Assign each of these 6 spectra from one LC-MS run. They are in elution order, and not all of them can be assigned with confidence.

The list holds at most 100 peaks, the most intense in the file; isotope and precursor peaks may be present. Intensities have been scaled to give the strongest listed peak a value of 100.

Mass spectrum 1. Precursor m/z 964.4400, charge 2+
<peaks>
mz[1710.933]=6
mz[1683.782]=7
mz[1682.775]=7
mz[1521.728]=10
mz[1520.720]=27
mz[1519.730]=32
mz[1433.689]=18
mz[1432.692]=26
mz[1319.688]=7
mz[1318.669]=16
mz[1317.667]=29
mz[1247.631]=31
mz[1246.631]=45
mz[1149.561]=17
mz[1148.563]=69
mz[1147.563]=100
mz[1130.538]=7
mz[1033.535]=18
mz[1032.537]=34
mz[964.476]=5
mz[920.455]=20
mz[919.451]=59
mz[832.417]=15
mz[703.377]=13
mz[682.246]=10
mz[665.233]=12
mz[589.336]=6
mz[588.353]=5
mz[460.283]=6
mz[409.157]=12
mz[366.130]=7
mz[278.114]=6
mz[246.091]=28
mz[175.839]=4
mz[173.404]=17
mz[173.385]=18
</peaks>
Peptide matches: {"MNYSDAVDLSENQ(+0.98)TLAR": "tentative", "MNYSDAVDLSEN(+0.98)QTLAR": "tentative"}
The fragments leave the site open.
Ions assigned (top candidate): b2 = 246.091; NY internal = 278.114; YSD internal = 366.130; b3 = 409.157; y4 = 460.283; y5 = 589.336; b6-17 = 665.233; b6 = 682.246; y6 = 703.377; y7 = 832.417; y8 = 919.451; y8 isotope = 920.455; y9 = 1032.537; y9 isotope = 1033.535; y10-17 = 1130.538; y10 = 1147.563; y10 isotope = 1148.563; y10 2nd isotope = 1149.561; y11 = 1246.631; y11 isotope = 1247.631; y12 = 1317.667; y12 isotope = 1318.669; y13 = 1432.692; y13 isotope = 1433.689; y14 = 1519.730; y15 = 1682.775; y15 isotope = 1683.782

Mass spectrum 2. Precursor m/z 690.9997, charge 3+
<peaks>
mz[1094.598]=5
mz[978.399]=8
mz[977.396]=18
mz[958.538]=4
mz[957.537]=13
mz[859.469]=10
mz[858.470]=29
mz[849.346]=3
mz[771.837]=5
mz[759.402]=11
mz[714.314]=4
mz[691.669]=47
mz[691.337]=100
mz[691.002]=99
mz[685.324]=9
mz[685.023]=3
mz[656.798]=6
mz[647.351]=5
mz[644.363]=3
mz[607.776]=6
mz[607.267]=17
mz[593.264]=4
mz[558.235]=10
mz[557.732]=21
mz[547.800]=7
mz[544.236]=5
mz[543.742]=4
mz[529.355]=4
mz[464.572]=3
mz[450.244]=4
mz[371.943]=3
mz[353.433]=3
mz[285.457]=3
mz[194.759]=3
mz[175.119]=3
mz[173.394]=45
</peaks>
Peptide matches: {"GQ(+0.98)RDDEFQHVVDDIQLR": "fair", "GQRDDEFQ(+0.98)HVVDDIQLR": "speculative"}
The fragments leave the site open.
Ions assigned (top candidate): y1 = 175.119; y9^2+ = 547.800; b9^2+ = 557.732; b9^2+ isotope = 558.235; b10^2+ = 607.267; b11^2+ = 656.798; precursor-17^3+ = 685.324; precursor^3+ = 691.002; precursor^3+ isotope = 691.337; precursor^3+ 2nd isotope = 691.669; b12^2+ = 714.314; y6 = 759.402; b13^2+ = 771.837; b7 = 849.346; y7 = 858.470; y7 isotope = 859.469; y8 = 957.537; y8 isotope = 958.538; b8 = 977.396; b8 isotope = 978.399; y9 = 1094.598

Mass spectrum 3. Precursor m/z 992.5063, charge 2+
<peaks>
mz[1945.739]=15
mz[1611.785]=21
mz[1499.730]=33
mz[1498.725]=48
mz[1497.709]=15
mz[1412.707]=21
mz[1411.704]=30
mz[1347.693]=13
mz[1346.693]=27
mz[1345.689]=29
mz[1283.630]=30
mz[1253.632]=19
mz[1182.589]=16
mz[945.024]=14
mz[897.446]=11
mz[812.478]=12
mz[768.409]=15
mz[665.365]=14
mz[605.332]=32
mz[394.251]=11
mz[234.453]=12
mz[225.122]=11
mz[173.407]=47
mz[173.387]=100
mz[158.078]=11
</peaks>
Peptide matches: {"GLTTLSGATWVQ(+0.98)YPYTPK": "good"}
Ions assigned: y5 = 605.332; y6 = 768.409; y7 = 897.446; y9 = 1182.589; y10 = 1283.630; y12 = 1411.704; y12 isotope = 1412.707; y13 = 1498.725; y13 isotope = 1499.730; y14 = 1611.785

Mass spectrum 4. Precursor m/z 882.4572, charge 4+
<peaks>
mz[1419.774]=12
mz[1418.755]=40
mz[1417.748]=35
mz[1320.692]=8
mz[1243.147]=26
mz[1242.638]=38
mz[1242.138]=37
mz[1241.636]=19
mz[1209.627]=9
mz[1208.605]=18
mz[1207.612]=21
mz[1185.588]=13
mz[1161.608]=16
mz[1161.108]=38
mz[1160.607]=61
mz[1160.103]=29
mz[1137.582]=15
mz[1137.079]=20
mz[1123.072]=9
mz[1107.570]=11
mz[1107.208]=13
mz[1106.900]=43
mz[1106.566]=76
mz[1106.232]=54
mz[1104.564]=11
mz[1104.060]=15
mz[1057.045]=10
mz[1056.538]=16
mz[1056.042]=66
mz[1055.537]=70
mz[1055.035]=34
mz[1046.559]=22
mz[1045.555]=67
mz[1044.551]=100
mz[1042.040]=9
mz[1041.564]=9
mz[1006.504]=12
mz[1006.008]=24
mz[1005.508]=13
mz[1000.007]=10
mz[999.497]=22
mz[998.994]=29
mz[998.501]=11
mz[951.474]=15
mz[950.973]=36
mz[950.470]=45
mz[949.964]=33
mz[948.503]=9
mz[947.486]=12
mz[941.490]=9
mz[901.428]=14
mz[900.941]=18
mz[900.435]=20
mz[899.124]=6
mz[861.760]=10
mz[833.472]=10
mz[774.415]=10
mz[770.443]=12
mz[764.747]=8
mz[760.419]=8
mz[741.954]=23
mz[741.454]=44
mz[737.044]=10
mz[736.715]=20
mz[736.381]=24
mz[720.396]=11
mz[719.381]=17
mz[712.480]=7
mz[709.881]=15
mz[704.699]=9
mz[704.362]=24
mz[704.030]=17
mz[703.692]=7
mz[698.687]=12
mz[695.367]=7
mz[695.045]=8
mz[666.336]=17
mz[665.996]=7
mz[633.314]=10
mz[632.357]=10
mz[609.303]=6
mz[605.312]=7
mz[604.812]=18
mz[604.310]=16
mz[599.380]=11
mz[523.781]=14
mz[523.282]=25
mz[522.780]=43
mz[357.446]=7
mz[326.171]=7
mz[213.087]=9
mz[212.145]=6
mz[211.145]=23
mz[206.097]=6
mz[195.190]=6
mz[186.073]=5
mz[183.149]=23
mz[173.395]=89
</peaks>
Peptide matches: {"LPPGQYMTDRFPVLHAGEVPIYPDLSAWSLR isolated at M+1": "good"}
Ions assigned: a2 = 183.149; b2 = 211.145; EVP internal = 326.171; y9^2+ = 522.780; y9^2+ isotope = 523.282; y9^2+ 2nd isotope = 523.781; y10^2+ = 604.310; y10^2+ isotope = 604.812; y10^2+ 2nd isotope = 605.312; y5 = 632.357; b19^3+ = 703.692; b19^3+ isotope = 704.030; b19^3+ 2nd isotope = 704.362; b19^3+ 3rd isotope = 704.699; y6 = 719.381; b18^2+ = 1005.508; b18^2+ isotope = 1006.008; b18^2+ 2nd isotope = 1006.504; y9 = 1044.551; y9 isotope = 1045.555; y9 2nd isotope = 1046.559; b19^2+ = 1055.035; b19^2+ isotope = 1055.537; b19^2+ 2nd isotope = 1056.042; b19^2+ 3rd isotope = 1056.538; b21^2+ = 1160.103; b21^2+ isotope = 1160.607; b21^2+ 2nd isotope = 1161.108; b21^2+ 3rd isotope = 1161.608; y10 = 1207.612; y10 isotope = 1208.605; b22^2+ = 1241.636; b22^2+ isotope = 1242.138; b22^2+ 2nd isotope = 1242.638; b22^2+ 3rd isotope = 1243.147; y11 = 1320.692; y12 = 1417.748; y12 isotope = 1418.755

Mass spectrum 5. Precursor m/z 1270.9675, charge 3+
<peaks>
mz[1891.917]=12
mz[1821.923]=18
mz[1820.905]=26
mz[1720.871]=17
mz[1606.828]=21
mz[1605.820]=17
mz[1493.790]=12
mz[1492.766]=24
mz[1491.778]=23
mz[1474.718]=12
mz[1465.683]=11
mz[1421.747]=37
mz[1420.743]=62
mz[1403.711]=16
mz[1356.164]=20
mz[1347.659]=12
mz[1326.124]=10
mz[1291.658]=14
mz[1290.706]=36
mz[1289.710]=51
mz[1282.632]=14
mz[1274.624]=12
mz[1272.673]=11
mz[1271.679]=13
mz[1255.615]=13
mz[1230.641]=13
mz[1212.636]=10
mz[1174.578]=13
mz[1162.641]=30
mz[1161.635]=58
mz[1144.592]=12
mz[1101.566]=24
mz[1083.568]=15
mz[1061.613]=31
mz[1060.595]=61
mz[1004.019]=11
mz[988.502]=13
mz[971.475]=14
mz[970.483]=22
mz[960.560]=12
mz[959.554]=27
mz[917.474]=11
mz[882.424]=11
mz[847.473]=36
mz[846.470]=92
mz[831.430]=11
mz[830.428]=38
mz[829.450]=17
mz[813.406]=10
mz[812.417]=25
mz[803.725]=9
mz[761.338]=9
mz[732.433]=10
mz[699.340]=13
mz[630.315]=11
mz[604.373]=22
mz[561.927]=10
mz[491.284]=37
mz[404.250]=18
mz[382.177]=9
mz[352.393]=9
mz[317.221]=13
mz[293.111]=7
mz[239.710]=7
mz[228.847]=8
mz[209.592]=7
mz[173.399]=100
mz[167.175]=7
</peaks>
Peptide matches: {"SLSVN(+0.98)TNISAIEAYNNLNATNNAMQTTINQLSSGLK": "tentative", "SLSVNTN(+0.98)ISAIEAYNNLNATNNAMQTTINQLSSGLK": "speculative"}
The fragments leave the site open.
Ions assigned (top candidate): y3 = 317.221; y4 = 404.250; y5 = 491.284; y6 = 604.373; b7-18 = 699.340; y7 = 732.433; b8-18 = 812.417; b8-17 = 813.406; y8-17 = 829.450; b8 = 830.428; b8 isotope = 831.430; y8 = 846.470; y8 isotope = 847.473; b9 = 917.474; y9 = 959.554; y9 isotope = 960.560; b10-18 = 970.483; b10 = 988.502; y10 = 1060.595; b11-18 = 1083.568; b11 = 1101.566; y11 = 1161.635; y11 isotope = 1162.641; b12-18 = 1212.636; b12 = 1230.641; y23^2+ = 1255.615; y24-17^2+ = 1282.632; y12 = 1289.710; y12 isotope = 1290.706; y13-17 = 1403.711; y13 = 1420.743; y13 isotope = 1421.747; y14 = 1491.778; y15 = 1605.820; y15 isotope = 1606.828; y17 = 1820.905; y17 isotope = 1821.923; y18 = 1891.917

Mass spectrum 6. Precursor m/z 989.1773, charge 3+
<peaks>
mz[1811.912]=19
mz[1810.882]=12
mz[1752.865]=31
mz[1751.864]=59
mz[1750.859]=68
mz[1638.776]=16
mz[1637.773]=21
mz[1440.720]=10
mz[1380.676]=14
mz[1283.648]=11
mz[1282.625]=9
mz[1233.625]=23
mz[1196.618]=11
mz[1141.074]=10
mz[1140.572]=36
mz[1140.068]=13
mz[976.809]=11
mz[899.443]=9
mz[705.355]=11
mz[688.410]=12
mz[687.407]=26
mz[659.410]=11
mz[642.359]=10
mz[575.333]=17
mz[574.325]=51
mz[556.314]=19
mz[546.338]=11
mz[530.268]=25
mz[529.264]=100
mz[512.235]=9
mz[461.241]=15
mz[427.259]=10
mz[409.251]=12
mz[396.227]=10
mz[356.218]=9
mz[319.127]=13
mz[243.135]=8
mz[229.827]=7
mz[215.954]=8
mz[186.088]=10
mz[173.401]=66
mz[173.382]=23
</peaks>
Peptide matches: {"ELLAFIPGGVSAPWFFPEHLDIPLGQD": "good"}
Ions assigned: GQ internal = 186.088; b2 = 243.135; y3 = 319.127; b3 = 356.218; PLGQ internal = 396.227; b4-18 = 409.251; b4 = 427.259; y5-17 = 512.235; y5 = 529.264; y5 isotope = 530.268; b5-18 = 556.314; b5 = 574.325; b5 isotope = 575.333; y6 = 642.359; b6 = 687.407; b6 isotope = 688.410; PEHLDI internal = 705.355; y21^2+ = 1140.068; y22^2+ = 1196.618; y11 = 1233.625; y12 = 1380.676; y15 = 1810.882

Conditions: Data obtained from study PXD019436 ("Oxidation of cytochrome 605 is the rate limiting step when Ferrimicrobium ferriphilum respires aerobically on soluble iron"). Taxonomy: Ferrimicrobium acidiphilum DSM 19497. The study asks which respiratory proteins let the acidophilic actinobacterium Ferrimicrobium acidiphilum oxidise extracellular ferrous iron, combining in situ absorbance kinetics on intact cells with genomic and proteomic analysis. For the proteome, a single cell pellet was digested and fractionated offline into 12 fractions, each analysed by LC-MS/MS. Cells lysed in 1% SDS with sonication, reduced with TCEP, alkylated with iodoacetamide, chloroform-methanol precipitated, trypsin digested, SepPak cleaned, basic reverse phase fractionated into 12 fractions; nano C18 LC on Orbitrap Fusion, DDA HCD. Experimental condition: run type: fraction series; strain: DSM 19497; material: cells; fraction: basic reverse phase fraction 05. The sample was digested using trypsin. The instrument was Orbitrap Fusion, and the fragmentation method was HCD.